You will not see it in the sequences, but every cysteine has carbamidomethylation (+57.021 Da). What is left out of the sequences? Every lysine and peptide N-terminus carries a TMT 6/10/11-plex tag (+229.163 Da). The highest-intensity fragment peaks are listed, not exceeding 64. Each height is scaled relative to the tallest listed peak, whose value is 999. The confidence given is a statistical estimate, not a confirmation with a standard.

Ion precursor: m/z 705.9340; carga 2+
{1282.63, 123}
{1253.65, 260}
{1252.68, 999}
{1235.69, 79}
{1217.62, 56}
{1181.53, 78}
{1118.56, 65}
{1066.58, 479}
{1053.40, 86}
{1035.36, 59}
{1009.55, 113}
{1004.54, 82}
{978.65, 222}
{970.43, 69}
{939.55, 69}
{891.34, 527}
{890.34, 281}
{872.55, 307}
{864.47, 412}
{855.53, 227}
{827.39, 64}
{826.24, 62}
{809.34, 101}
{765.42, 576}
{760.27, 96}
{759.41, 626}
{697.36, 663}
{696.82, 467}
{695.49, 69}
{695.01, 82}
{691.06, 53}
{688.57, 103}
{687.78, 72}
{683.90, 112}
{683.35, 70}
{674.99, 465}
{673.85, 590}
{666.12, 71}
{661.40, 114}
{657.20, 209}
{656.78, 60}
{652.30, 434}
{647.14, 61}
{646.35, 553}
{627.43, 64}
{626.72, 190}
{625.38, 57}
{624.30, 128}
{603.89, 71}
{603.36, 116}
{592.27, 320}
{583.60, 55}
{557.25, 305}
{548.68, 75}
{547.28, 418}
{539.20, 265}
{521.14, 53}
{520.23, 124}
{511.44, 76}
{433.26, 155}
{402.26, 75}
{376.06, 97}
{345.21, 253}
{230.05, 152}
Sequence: DGHLIVNGK (prob. 99%)
Formula: C57[13C]8H109N15[15N]2O17 | Mass error: +9.8 ppm | Explained intensity: 45% | Bonds covered: 7 of 8 | Species: Escherichia coli | Stretches of unproven order: G8-K9
Peak assignments: 345.21 b(1), 402.26 b(2), 433.26 y(2), 539.20 b(3), 547.28 y(3), 624.30 a(4), 646.35 y(4), 652.30 b(4), 697.36 prec-H2O²⁺, 759.41 y(5), 760.27 y(5) iso1, 765.42 b(5), 855.53 y(6)-NH3, 864.47 b(6), 872.55 y(6), 978.65 b(7), 1009.55 y(7), 1066.58 y(8)

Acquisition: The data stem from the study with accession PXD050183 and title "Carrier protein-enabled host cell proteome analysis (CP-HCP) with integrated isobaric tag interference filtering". The origin of the sample is Escherichia coli. Experimental condition: strain: DH5-alpha; material: cell lysate digest; medium: LB broth. The digestion used trypsin. Instrument: Orbitrap Fusion; fragmentation: CID. Fragment masses are of low resolution, good to about 0.5 m/z.